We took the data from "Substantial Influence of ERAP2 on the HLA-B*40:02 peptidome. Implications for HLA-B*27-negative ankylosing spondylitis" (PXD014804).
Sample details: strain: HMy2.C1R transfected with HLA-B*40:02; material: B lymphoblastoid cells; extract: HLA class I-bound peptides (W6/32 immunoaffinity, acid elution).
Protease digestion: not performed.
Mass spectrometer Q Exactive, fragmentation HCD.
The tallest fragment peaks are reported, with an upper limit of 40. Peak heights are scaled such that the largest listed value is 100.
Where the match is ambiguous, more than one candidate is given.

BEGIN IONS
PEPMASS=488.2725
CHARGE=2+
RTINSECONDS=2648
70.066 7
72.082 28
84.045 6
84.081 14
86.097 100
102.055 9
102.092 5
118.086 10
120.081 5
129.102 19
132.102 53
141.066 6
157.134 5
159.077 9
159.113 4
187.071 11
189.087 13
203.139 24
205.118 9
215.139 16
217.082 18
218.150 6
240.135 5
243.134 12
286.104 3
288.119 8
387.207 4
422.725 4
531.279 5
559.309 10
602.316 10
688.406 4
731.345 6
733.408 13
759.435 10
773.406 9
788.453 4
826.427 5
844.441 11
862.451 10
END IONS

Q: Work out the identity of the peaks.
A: y1 132.10; y2 203.14; y7 733.41; y8 862.45; b2 243.13; b7 773.41; b7 2+ 387.21; b8 844.44; b8 2+ 422.73; b8-H2O 826.43; a2 215.14; int. SE-CO 189.09; int. SE 217.08; int. SEA 288.12; V immonium 72.08; E-H2O immonium 84.05; K-NH3 immonium 84.08; L/I immonium 86.10; E immonium 102.06

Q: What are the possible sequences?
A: IEKSVSEAL (99%)

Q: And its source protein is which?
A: LIX1-like protein (LIX1L, Q8IVB5), residues 187 to 195.

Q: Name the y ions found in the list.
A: y1, y2, y7 and y8.

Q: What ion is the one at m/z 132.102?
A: m/z 132.102: y1, the last residue (L), charge 1+.